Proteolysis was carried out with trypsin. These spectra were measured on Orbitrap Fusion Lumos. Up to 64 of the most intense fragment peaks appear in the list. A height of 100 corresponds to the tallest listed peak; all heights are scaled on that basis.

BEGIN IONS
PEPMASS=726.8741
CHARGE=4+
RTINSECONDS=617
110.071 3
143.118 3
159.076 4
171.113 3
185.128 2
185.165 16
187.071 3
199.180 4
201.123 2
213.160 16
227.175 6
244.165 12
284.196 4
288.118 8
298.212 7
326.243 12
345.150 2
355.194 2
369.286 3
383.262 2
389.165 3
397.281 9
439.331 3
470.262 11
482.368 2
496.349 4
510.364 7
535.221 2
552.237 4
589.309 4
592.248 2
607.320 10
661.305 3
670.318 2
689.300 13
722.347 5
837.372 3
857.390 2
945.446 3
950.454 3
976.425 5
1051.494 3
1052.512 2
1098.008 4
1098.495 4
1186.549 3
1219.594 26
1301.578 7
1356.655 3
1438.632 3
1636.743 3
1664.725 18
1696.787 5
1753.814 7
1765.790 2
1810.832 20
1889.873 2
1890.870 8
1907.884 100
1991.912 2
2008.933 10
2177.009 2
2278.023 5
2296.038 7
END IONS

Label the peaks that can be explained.
244.17 -> y2; 470.26 -> y4; 607.32 -> y5; 722.35 -> y6; 837.37 -> y7; 950.45 -> y8; 1051.49 -> y9; 1219.59 -> y11; 1356.66 -> y12; 1696.79 -> y15; 1753.81 -> y16; 1810.83 -> y17; 1907.88 -> y18; 2008.93 -> y19; 670.32 -> y19^3+; 1098.01 -> y21^2+; 2296.04 -> y22; 213.16 -> b2; 326.24 -> b3; 439.33 -> b4; 510.36 -> b5; 355.19 -> y3-H2O; 589.31 -> y5-H2O; 1889.87 -> y18-H2O; 1890.87 -> y18-NH3; 945.45 -> y18-H2O^2+; 1991.91 -> y19-NH3; 2278.02 -> y22-H2O; 185.17 -> a2; 482.37 -> a5; 143.12 -> int(AV-CO); 159.08 -> int(TG); 171.11 -> int(AV); 185.13 -> int(LA); 187.07 -> int(GE); 199.18 -> int(IL-CO); 201.12 -> int(VT); 227.18 -> int(IL); 284.20 -> int(LAV); 288.12 -> int(TGE); 298.21 -> int(LLA); 389.17 -> int(TGET); 397.28 -> int(LLAV); 552.24 -> int(PGGPNE); 110.07 -> immonium H

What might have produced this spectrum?
VILLAVTGETPGGPNEHPATLDDHPEPK
Confidence: 0.99

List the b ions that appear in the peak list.
b2, b3, b4 and b5.

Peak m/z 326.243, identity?
The ion b3 gives the peak at m/z 326.243; it corresponds to the first 3 residues (VIL), charge 1+.